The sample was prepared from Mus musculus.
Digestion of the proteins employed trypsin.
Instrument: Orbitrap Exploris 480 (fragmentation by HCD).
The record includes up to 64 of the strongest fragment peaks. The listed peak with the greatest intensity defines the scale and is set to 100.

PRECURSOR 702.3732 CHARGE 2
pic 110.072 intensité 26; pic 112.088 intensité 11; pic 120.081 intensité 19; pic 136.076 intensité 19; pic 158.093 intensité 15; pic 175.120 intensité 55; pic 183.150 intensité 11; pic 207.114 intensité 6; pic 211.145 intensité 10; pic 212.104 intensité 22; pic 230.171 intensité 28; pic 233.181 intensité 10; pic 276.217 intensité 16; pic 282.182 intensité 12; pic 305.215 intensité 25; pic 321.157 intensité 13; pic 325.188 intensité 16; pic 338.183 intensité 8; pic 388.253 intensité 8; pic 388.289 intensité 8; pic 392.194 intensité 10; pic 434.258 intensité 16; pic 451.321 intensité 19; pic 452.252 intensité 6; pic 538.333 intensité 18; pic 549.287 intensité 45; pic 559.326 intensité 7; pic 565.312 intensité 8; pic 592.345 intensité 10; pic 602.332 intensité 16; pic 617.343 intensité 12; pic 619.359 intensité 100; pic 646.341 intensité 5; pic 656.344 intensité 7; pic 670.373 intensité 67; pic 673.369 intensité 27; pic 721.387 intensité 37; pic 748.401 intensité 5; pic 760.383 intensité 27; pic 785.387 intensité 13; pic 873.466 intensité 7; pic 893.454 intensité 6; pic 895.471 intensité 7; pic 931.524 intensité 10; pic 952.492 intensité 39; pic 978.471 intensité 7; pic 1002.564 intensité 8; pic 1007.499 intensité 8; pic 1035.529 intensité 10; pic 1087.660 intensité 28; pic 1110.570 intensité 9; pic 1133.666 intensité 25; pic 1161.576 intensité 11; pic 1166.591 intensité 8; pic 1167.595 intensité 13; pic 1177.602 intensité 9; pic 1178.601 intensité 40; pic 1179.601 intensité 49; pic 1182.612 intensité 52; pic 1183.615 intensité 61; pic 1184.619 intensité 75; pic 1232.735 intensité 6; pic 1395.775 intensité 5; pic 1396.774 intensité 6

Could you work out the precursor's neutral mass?
In daltons, 1402.732, from (m/z − 1.00728) × 2.

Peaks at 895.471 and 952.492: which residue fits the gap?
The observed gap, 57.021, agrees with the residue mass of glycine (G), 57.021.

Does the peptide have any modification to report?
Yes. To be listed: a TMTpro tag on the N-terminus and oxidation on M1.

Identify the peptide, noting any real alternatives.
- [TMTpro]-M[Oxidation]GFEPLAYR (0.99)

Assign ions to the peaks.
112.088 imm. R-NH3, 120.081 imm. F, 136.076 imm. Y, 158.093 y1-NH3, 175.120 y1, 282.182 int. PLA, 305.215 cleaved tag, 321.157 y2-NH3, 338.183 y2, 392.194 y3-NH3, 452.252 b1, 592.345 b3-CH4SO, 602.332 y5-NH3, 619.359 y5, 656.344 b3, 670.373 precursor-CH4SO^2+, 721.387 b4-CH4SO, 748.401 y6, 785.387 b4, 895.471 y7, 931.524 b6-CH4SO, 952.492 y8, 1002.564 b7-CH4SO

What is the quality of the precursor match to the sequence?
A theoretical m/z of 702.3693 puts the error at +5.6 ppm.

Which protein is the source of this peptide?
4-hydroxyphenylpyruvate dioxygenase (Hpd, P49429), residues 40 to 48.

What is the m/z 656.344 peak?
Identity of m/z 656.344: b3 - the first 3 residues (MGF), charge 1+.

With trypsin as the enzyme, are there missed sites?
There are none.